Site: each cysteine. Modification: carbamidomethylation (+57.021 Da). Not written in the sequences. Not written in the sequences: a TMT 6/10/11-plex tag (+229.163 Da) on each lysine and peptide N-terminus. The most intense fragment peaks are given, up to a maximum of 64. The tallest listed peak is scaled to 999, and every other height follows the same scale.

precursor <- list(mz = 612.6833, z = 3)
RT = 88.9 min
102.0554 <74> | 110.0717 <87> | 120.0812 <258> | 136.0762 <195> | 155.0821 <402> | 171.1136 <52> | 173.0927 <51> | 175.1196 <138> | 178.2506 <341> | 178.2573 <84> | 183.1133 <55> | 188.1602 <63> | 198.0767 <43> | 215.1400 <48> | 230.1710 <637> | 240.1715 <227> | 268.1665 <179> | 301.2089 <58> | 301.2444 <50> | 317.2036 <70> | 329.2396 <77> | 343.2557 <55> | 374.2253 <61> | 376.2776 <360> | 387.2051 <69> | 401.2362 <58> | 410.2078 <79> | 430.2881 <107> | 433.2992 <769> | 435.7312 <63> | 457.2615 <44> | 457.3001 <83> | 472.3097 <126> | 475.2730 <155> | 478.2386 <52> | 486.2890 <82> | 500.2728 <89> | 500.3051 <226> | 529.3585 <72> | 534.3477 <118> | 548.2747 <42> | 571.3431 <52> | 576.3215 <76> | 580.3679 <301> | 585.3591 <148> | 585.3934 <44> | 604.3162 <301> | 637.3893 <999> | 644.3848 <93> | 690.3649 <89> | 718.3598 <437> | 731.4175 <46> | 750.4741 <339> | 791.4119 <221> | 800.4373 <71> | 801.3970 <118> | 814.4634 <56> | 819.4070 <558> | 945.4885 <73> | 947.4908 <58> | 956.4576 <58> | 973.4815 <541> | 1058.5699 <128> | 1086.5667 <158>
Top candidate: SGTENTPGIIGFGK (99%)
Modifications: only the fixed ones
Calculated monoisotopic mass: 1835.0195 Da
Mass error: +4.7 ppm
Bond coverage: 12 of 13
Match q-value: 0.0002
Protein match: Cysteine desulfurase IscS (iscS, B8FQR1)
Protein positions: 235-248
Taxon: Desulfitobacterium hafniense
Order not fixed by the main ion series: P7-G8
Ions assigned: 102.0554 -> immonium E | 120.0812 -> immonium F | 155.0821 -> int(PG) | 171.1136 -> int(GI) | 230.1710 -> whole tag | 268.1665 -> int(PGI) | 317.2036 -> b1 | 374.2253 -> b2 | 376.2776 -> y1 | 433.2992 -> y2 | 457.2615 -> b3-H2O | 475.2730 -> b3 | 576.3215 -> a4 | 580.3679 -> y3 | 604.3162 -> b4 | 637.3893 -> y4 | 690.3649 -> a5 | 718.3598 -> b5 | 750.4741 -> y5 | 791.4119 -> a6 | 801.3970 -> b6-H2O | 819.4070 -> b6 | 945.4885 -> a8 | 956.4576 -> b8-NH3 | 973.4815 -> b8 | 1058.5699 -> a9 | 1086.5667 -> b9

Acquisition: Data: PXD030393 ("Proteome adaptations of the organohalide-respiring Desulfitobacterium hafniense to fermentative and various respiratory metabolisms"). The sample was prepared from Desulfitobacterium hafniense DCB-2. Sample details: strain: DCB-2; material: cells; extract: OFF-Gel peptide fraction; fraction: 02. Digest: trypsin. MS instrument: Orbitrap Fusion Lumos | fragmentation: HCD.